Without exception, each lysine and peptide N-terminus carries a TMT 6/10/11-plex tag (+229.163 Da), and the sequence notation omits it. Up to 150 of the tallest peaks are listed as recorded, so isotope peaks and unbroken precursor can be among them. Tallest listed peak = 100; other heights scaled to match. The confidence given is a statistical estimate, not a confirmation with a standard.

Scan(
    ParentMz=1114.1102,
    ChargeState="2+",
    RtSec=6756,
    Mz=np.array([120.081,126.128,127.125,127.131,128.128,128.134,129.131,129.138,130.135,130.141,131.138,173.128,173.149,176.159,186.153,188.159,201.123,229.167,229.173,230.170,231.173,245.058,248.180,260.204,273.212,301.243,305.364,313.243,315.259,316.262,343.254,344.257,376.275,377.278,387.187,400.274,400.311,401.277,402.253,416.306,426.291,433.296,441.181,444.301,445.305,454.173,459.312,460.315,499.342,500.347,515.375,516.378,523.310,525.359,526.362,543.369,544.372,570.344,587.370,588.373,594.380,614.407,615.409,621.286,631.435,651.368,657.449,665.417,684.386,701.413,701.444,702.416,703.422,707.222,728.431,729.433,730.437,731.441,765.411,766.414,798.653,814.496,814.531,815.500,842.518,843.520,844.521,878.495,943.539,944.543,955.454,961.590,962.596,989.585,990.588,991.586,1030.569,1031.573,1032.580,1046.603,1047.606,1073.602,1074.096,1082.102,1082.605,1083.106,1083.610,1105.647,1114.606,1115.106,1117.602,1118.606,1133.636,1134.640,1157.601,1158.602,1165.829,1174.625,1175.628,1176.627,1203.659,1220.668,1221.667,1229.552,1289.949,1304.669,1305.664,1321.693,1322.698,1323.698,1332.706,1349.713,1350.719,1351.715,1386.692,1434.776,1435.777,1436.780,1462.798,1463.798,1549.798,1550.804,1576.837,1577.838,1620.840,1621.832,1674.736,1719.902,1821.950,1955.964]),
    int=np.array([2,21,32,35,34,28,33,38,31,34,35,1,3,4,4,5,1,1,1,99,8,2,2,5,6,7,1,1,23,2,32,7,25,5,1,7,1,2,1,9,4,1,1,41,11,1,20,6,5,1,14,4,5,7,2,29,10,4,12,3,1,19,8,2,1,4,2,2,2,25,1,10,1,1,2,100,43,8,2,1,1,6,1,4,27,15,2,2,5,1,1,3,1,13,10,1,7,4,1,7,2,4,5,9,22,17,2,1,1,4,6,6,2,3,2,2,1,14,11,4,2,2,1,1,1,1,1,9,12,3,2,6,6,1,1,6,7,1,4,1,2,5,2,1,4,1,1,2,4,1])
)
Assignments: 120.081 = immonium F; 126.128 = tag reporter; 127.125 = tag reporter; 127.131 = tag reporter; 128.128 = tag reporter; 128.134 = tag reporter; 129.131 = tag reporter; 129.138 = tag reporter; 130.135 = tag reporter; 130.141 = tag reporter; 131.138 = tag reporter; 173.128 = internal TV-28; 201.123 = internal TV; 230.170 = cleaved tag; 231.173 = cleaved tag isotope; 315.259 = a1; 316.262 = a1 isotope; 343.254 = b1; 344.257 = b1 isotope; 376.275 = y1; 377.278 = y1 isotope; 387.187 = internal TVAD; 416.306 = a2; 426.291 = b2-18; 444.301 = b2; 445.305 = b2 isotope; 459.312 = y2-64; 460.315 = y2-64 isotope; 515.375 = a3; 516.378 = a3 isotope; 523.310 = y2; 525.359 = b3-18; 526.362 = b3-18 isotope; 543.369 = b3; 544.372 = b3 isotope; 587.370 = y3-64; 588.373 = y3-64 isotope; 614.407 = b4; 615.409 = b4 isotope; 651.368 = y3; 701.413 = y4-64; 702.416 = y4-64 isotope; 703.422 = y4-64 2nd isotope; 729.433 = b5; 730.437 = b5 isotope; 731.441 = b5 2nd isotope; 765.411 = y4; 766.414 = y4 isotope; 814.496 = y5-64; 815.500 = y5-64 isotope; 842.518 = b6; 843.520 = b6 isotope; 844.521 = b6 2nd isotope; 878.495 = y5; 943.539 = y6-64; 944.543 = y6-64 isotope; 961.590 = a7; 962.596 = a7 isotope; 989.585 = b7; 990.588 = b7 isotope; 991.586 = b7 2nd isotope; 1030.569 = y7-64; 1031.573 = y7-64 isotope; 1032.580 = y7-64 2nd isotope; 1046.603 = b8; 1047.606 = b8 isotope; 1082.102 = precursor-64^2+; 1082.605 = precursor-64^2+ isotope; 1083.106 = precursor-64^2+ 2nd isotope; 1083.610 = precursor-64^2+ 3rd isotope; 1105.647 = a9; 1117.602 = y8-64; 1118.606 = y8-64 isotope; 1133.636 = b9; 1174.625 = y9-64; 1175.628 = y9-64 isotope; 1176.627 = y9-64 2nd isotope; 1220.668 = b10; 1221.667 = b10 isotope; 1321.693 = y10-64; 1322.698 = y10-64 isotope; 1323.698 = y10-64 2nd isotope; 1349.713 = b11; 1350.719 = b11 isotope; 1351.715 = b11 2nd isotope; 1434.776 = y11-64; 1435.777 = y11-64 isotope; 1436.780 = y11-64 2nd isotope; 1462.798 = b12; 1463.798 = b12 isotope; 1549.798 = y12-64; 1576.837 = b13; 1577.838 = b13 isotope; 1620.840 = y13-64; 1621.832 = y13-64 isotope; 1719.902 = y14-64
ID: LTVADIFGSSEINQM(ox)K [99%]
Matched intensity: 90%
Cleavages seen: 15 of 15
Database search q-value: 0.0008
Stretches of unproven order: none

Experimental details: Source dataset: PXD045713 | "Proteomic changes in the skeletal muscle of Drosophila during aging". Material from Drosophila melanogaster was analysed. The digest was prepared with trypsin. Setup: Orbitrap Fusion, HCD.